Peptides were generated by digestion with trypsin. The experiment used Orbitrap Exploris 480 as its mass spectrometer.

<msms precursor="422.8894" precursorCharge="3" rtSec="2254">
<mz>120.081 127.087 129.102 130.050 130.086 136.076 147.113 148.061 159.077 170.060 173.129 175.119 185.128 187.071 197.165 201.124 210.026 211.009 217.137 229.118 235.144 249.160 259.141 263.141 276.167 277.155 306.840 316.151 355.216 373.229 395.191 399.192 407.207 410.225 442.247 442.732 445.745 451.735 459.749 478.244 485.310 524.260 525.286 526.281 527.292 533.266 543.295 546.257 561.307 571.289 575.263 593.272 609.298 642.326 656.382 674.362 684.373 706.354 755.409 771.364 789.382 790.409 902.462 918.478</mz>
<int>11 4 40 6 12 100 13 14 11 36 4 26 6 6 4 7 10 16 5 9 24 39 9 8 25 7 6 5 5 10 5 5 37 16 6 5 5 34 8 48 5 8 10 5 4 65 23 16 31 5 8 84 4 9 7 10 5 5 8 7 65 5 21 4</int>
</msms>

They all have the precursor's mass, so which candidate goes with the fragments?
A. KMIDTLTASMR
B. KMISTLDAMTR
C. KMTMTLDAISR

(B)
The b and y ion matches total 2 for A, 8 for B and 4 for C.

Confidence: almost certain
Assignments:
175.119 → y1
276.167 → y2
407.207 → y3
478.244 → y4
593.272 → y5
706.354 → y6
373.229 → b3
561.307 → b5
259.141 → y2-17
575.263 → y5-18
355.216 → b3-18
442.247 → b4-18
543.295 → b5-18
656.382 → b6-18